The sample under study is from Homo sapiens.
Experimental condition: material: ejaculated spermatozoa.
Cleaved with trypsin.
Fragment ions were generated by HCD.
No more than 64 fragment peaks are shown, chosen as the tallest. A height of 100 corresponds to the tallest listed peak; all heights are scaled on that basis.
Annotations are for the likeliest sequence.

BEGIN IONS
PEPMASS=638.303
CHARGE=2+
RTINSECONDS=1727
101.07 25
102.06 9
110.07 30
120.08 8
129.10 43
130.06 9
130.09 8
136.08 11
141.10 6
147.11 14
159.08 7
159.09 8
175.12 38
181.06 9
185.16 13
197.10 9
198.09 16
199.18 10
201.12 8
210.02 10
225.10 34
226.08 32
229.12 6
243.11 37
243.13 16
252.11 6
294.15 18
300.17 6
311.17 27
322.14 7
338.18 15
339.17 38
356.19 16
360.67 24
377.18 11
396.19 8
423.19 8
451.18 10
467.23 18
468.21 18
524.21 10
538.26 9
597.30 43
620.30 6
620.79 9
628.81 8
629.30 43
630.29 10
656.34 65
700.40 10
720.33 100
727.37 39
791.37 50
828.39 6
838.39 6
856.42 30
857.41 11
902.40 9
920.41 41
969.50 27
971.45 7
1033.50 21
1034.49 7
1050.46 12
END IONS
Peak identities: y6 = 720.33 | y6-CH4SO = 656.34 | y7 = 791.37 | p-H2O^2+ = 629.30 | y8 = 920.41 | y7-CH4SO = 727.37 | b3-NH3 = 339.17 | y1 = 175.12 | b2 = 243.11 | b2-H2O = 225.10 | b2-NH3 = 226.08 | y8-CH4SO = 856.42 | y9-CH4SO = 969.50 | a1 = 101.07 | y6^2+ = 360.67 | y9 = 1033.50 | b4-NH3 = 468.21 | b4-H2O = 467.23 | internal-LE = 243.13 | b3 = 356.19 | b3-H2O = 338.18 | y3 = 377.18 | y4 = 524.21 | imm. E = 102.06 | b5-H2O = 538.26 | y8-H2O = 902.40 | y7^2+ = 396.19
Best candidate: QNLEAPVM(ox)SDR
How sure: 99%
PTMs: oxidation on M8
Molecular formula: C51H86N16O20S
Calculated monoisotopic mass: 1274.5925 Da